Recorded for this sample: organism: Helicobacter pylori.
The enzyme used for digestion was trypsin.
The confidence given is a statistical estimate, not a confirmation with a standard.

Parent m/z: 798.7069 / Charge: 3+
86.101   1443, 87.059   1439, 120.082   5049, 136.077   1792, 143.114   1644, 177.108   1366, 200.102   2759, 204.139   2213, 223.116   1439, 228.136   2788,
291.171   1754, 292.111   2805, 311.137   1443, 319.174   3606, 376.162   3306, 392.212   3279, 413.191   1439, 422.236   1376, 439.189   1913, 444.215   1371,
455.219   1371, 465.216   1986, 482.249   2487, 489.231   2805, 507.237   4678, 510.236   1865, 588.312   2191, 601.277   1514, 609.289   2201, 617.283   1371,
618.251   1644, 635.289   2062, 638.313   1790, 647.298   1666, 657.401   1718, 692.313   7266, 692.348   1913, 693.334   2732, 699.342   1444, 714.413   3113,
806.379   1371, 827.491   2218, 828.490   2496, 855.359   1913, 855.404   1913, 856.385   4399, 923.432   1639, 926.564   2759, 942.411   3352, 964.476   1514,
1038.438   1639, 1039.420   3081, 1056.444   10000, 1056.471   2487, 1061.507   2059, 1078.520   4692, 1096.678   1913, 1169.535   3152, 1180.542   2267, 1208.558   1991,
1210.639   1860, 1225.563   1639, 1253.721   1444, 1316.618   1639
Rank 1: not identified